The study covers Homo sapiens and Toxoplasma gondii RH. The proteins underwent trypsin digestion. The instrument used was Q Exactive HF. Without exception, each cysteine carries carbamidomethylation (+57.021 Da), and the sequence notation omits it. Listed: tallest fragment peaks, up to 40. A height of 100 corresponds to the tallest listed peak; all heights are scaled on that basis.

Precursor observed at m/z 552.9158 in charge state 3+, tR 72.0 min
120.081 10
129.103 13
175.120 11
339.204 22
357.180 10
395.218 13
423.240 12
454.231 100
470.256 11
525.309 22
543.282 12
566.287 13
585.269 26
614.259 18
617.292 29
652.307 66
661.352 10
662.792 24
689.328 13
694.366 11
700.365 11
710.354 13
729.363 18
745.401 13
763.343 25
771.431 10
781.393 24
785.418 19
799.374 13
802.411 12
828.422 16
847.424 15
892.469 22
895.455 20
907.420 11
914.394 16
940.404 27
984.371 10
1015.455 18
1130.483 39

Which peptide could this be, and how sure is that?
#1 DKPWDTDDVDHWK (0.99)

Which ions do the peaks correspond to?
1130.483 y9
585.269 y4
1015.455 y8
914.394 y7
129.103 y1-18
799.374 y6
470.256 y3

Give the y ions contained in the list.
y3, y4, y6, y7, y8 and y9.